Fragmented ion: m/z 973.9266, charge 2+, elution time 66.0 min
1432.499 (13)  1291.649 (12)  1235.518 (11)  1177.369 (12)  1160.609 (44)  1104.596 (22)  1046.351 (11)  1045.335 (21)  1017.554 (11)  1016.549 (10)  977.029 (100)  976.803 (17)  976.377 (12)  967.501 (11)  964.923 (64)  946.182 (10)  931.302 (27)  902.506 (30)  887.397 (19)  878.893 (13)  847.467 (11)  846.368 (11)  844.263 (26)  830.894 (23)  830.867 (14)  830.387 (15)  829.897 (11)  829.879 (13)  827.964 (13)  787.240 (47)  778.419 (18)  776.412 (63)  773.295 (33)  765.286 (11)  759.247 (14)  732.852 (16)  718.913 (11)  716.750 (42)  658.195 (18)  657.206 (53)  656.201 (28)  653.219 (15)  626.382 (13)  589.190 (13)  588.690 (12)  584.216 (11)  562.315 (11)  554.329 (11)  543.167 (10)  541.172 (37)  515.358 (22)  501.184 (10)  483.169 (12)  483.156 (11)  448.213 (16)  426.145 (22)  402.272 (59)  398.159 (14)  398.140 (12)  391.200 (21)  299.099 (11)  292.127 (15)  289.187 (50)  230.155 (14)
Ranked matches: {"(+42.01)-DHDDDM(+15.99)GSNMQQLIAAK": 0.90}
Molecular formula: C77H123N23O32S2
Explained intensity: 32%
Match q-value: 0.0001
Source protein: EF-hand domain-containing protein (EDS130_LOCUS21716, A0A814WR36)
Stretches of unproven order: D1-M6, G7-S8, A15-K17
Fragment matches:
289.187	y3
402.272	y4
515.358	y5
902.506	y8
1016.549	y9
1160.609	y11
1045.335	b9
588.690	b10²⁺
1432.499	b12
716.750	b12²⁺
773.295	b13²⁺
626.382	y6-NH3
964.923	parent-H2O²⁺
589.190	b10²⁺+i
1017.554	y9+i

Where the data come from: The analysed material came from Adineta vaga. Digested with trypsin. The data come from timsTOF Pro.